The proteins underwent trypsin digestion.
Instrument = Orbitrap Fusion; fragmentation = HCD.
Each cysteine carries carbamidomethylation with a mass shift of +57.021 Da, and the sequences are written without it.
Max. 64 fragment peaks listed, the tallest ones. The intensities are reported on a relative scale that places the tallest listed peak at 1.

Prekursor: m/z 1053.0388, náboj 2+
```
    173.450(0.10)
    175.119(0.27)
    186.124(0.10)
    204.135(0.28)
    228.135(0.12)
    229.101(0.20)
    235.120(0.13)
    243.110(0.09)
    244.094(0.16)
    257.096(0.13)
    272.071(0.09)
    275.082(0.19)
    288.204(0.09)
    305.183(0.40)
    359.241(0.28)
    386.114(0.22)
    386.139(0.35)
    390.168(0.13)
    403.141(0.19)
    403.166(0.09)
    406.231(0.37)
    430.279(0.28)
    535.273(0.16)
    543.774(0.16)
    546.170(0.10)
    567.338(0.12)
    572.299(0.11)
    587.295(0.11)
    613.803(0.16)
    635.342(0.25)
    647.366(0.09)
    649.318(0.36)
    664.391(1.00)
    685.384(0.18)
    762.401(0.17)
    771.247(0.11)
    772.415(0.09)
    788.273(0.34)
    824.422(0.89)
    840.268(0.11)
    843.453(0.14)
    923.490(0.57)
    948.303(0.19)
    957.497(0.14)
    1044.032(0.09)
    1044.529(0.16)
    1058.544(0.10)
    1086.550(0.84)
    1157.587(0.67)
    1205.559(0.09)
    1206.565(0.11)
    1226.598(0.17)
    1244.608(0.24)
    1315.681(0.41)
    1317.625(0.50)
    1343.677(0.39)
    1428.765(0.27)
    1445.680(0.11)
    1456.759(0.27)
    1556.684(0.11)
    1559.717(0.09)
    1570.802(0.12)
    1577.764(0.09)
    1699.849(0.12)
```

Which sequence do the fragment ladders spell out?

Neutral precursor mass: 2104.063 Da, from m/z 1053.0388 at charge 2+.

Here is the y series, read from the C-terminus and starting from water plus a proton (19.018):
y2 204.135: +185.117 = a gap consistent with G + K
y3 305.183: +101.048 = T
y4 406.231: +101.048 = T
y5 535.273: +129.042 = E
y6 649.318: +114.045 = N
y7 762.401: +113.083 = L/I
MH+ - last y ion: 1342.67 = a stretch of undetermined residues

For the b series, read from the N-terminus and start from a proton (1.007):
b(n) 572.299: +571.292 = a stretch of undetermined residues
b(n) 685.384: +113.085 = L/I
b(n) 772.415: +87.031 = S
b(n) 843.453: +71.038 = A
b(n) 957.497: +114.044 = N
b(n) 1086.550: +129.053 = E
b(n) 1157.587: +71.037 = A
b(n) 1244.608: +87.021 = S
b(n) 1343.677: +99.069 = V
b(n) 1456.759: +113.082 = L/I
b(n) 1570.802: +114.043 = N
b(n) 1699.849: +129.047 = E

Together the steps give <571.292>LSANEASVLNETT<185.117>, with each open stretch written as its mass. Leu and Ile weigh the same, so both are written L.

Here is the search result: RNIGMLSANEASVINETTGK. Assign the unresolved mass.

RNIGM weighs 571.290, for the gap of 571.292.
GK weighs 185.116, for the gap of 185.117.
Total: 2104.058 Da calculated, 2104.063 Da from the precursor.

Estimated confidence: high, 99%
What each peak is: {"186.124": "y2-H2O", "204.135": "y2", "305.183": "y3", "406.231": "y4", "535.273": "y5", "543.774": "b10++", "572.299": "b5", "613.803": "b12-H2O++", "649.318": "y6", "685.384": "b6", "762.401": "y7", "772.415": "b7", "843.453": "b8", "957.497": "b9", "1044.032": "prec-H2O++", "1044.529": "prec-NH3++", "1058.544": "a10", "1086.550": "b10", "1157.587": "b11", "1226.598": "b12-H2O", "1244.608": "b12", "1315.681": "a13", "1343.677": "b13", "1428.765": "a14", "1456.759": "b14", "1570.802": "b15", "1699.849": "b16"}